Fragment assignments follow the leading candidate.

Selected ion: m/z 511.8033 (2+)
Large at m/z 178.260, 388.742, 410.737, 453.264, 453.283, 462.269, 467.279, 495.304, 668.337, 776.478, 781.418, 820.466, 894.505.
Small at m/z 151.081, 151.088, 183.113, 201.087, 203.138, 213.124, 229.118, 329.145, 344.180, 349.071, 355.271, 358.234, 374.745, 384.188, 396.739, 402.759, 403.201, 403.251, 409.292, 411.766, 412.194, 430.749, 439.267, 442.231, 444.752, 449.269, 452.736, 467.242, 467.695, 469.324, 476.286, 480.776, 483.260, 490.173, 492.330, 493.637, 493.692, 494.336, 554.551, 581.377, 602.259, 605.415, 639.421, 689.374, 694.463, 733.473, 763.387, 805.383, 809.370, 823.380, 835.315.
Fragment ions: y2 +LA = 203.138, y4 +HI = 453.283, y5 +K = 581.377, y6 +I = 694.463, y7++ +Q = 411.766, y8++ +E = 476.286, b2 +AE = 201.087, b3 +Q = 329.145, b4 +I = 442.231, b7 +KHI = 820.466, b7++ = 410.737, b8++ +L = 467.279, y7-NH3++ = 403.251, b6-H2O = 689.374, internal IKHI = 492.330
Best candidate: AEQIKHILA
Reliability: very high, 99%
Monoisotopic mass: 1021.5920 Da
Intensity explained: 31%
Observed mass: 1021.592 Da
Order not fixed by the main ion series: H6-I7
Apparently also in the isolation window: KLIGQVHEV [z=2] - b3 = 355.271, y3 = 384.188, y4 = 483.260, b6 = 639.421, y6 = 668.337, b7 = 776.478, y7 = 781.418, y8 = 894.505

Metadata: Material from Homo sapiens was analysed. These are peptides measured without any protease digest. Spectra were acquired by CID fragmentation; the instrument was Orbitrap Fusion Lumos.